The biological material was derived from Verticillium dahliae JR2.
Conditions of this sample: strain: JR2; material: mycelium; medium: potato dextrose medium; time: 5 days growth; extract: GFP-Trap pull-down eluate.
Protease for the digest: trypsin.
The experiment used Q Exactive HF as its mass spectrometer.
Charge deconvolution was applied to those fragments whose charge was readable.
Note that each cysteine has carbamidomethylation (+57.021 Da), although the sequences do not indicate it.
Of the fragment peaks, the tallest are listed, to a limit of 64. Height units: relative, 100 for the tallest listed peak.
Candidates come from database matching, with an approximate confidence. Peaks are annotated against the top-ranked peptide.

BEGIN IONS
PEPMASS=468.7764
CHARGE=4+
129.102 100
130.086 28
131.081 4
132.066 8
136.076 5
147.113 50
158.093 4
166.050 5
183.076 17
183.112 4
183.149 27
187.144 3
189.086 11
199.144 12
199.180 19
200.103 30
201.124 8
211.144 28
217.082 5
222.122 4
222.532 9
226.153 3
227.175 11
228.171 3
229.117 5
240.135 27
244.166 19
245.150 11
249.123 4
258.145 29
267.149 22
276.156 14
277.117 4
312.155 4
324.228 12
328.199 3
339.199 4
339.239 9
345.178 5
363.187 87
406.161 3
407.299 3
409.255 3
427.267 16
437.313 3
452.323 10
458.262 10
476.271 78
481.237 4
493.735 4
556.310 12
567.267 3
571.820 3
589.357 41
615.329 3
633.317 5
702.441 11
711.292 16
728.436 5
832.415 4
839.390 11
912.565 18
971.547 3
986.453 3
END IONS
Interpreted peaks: 147.113: y1 +K; 276.156: y2 +E; 363.187: y3 +S; 476.271: y4 +L; 589.357: y5 +L; 702.441: y6 +I; 200.103: b2 +AQ; 328.199: b3 +K; 427.267: b4 +V; 556.310: b5 +E; 832.415: b7 +FE; 129.102: y1-H2O; 130.086: y1-NH3; 258.145: y2-H2O; 345.178: y3-H2O; 458.262: y4-H2O; 183.076: b2-NH3; 409.255: b4-H2O; 183.112: int. LS-H2O; 183.149: int. PL-CO; 189.086: int. SE-CO; 199.180: int. LI-CO; 201.124: int. LS; 211.144: int. PL; 217.082: int. SE; 226.153: int. KP; 227.175: int. LI; 228.171: int. KV; 229.117: int. VE; 249.123: int. EF-CO; 277.117: int. EF; 324.228: int. PLI; 339.239: int. KPL; 406.161: int. EFE; 437.313: int. PLIL; 452.323: int. KPLI
Best hit: AQKVEFEKPLILLSEK [0.99]
Mods: none | Calculated mass: 1871.0768 Da | Cleavages seen: 11 of 15 | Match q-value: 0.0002 | Order not fixed by the main ion series: A1-Q2, F6-E7, K8-L10